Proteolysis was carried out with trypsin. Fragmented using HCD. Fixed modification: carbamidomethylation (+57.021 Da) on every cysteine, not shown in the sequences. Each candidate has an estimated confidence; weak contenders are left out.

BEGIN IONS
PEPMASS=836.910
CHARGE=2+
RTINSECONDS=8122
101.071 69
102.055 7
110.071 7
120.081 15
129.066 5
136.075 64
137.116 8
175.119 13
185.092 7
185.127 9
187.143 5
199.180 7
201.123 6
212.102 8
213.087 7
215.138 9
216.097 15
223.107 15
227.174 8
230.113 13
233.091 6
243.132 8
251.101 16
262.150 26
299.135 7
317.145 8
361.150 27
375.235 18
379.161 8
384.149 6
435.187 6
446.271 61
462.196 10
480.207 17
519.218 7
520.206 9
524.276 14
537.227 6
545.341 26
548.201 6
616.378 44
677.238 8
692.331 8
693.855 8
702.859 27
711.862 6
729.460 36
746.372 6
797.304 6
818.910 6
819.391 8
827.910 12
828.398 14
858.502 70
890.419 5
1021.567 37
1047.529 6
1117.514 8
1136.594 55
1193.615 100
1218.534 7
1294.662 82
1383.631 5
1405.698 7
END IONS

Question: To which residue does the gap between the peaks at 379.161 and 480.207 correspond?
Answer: Measured gap 101.046 versus residue mass 101.048: a match to threonine (T).

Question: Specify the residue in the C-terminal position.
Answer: Arginine (R)

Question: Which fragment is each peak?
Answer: 1193.615 is y_11, 1294.662 is y_12, 858.502 is y_8, 101.071 is imm(Q), 136.075 is imm(Y), 446.271 is y_4, 1136.594 is y_10, 616.378 is y_6, 1021.567 is y_9, 729.460 is y_7, 361.150 is b_3-H2O, 702.859 is y_13-H2O(2+), 262.150 is y_2, 545.341 is y_5, 375.235 is y_3, 480.207 is b_4, 251.101 is b_2, 216.097 is int. SQ, 223.107 is a_2, 828.398 is parent-NH3(2+), 175.119 is y_1, 230.113 is int. QT, 827.910 is parent-H2O(2+), 462.196 is b_4-H2O, 215.138 is int. EL-CO, 520.206 is b_5-NH3, 185.127 is int. LA, 379.161 is b_3, 212.102 is int. QT-H2O, 317.145 is int. SQT, 243.132 is int. EL, 1405.698 is y_13-NH3, 519.218 is b_5-H2O, 102.055 is imm(E), 299.135 is int. SQT-H2O, 746.372 is y_14-H2O(2+), 233.091 is b_2-H2O, 537.227 is b_5, 201.123 is int. LS, 711.862 is y_13(2+), 797.304 is b_7-H2O

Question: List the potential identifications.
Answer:
  YSQTGN(+0.98)YELAVALSR: 0.99

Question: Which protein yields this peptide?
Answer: Dolichyl-diphosphooligosaccharide--protein glycosyltransferase 48 kDa subunit (DDOST, P39656), residues 283 to 297.

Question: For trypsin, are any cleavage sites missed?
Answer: No.